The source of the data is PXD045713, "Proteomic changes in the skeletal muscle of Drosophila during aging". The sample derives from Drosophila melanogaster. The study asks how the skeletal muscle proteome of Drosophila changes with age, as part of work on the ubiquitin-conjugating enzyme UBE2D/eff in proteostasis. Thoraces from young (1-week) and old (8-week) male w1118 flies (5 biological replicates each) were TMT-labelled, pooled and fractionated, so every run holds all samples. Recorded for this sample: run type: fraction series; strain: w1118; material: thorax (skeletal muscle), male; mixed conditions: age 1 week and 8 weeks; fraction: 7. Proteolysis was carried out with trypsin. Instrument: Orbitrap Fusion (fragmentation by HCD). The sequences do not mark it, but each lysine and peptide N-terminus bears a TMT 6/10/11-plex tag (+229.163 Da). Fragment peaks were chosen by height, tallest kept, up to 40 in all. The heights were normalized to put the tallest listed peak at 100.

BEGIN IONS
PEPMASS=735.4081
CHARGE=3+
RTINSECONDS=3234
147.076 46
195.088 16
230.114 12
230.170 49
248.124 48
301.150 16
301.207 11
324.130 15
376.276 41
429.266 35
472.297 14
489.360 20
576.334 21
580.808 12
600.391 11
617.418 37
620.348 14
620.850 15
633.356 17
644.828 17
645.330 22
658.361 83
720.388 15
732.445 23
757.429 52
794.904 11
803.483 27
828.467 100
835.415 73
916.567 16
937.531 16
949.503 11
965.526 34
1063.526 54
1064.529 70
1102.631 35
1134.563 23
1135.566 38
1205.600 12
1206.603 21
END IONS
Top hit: LEADVAHHGELADQLK, secure
Mods: only the fixed ones
Formula: C91[13C]8H160N24[15N]2O30
Calculated monoisotopic mass: 2203.2003 Da
Explained intensity: 55%
Bonds covered: 12 of 15
Protein: Karst, isoform E (kst, A8JNJ6)
Protein's organism: Drosophila melanogaster
Order not shown by the fragments: L1-E2, A3-D4, G9-E10
Assignments: 195.09 HG internal, 230.17 tag ion, 324.13 HGE internal, 376.28 y1, 472.30 b2, 489.36 y2, 600.39 y3-17, 617.42 y3, 620.35 y9(2+), 620.85 y9(2+)+i, 644.83 b10(2+), 645.33 b10(2+)+i, 658.36 b4, 732.45 y4, 757.43 b5, 803.48 y5, 828.47 b6, 916.57 y6, 937.53 a7, 965.53 b7, 1102.63 y8